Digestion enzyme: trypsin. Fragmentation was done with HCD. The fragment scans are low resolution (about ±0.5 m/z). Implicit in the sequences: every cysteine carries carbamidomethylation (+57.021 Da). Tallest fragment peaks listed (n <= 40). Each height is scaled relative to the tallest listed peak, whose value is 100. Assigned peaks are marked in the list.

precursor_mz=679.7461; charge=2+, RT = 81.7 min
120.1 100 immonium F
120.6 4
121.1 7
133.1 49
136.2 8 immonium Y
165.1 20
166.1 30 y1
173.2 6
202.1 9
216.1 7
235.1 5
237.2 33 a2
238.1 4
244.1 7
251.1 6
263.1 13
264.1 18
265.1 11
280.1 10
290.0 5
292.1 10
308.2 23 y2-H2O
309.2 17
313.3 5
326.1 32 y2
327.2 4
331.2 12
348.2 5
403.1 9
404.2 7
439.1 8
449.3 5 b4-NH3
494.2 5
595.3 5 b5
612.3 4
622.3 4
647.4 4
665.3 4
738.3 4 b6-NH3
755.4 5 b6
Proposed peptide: TYSNECMFCF (confidence 99%)
Molecular formula: C58H79N13O19S3
Intensity explained: 47%
Cleavages seen: 4 of 9
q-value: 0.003
Measured neutral mass: 1357.478 Da
Cleavage: one end was not made by the enzyme
Residues the ladder does not order: T1-E5, M7-F8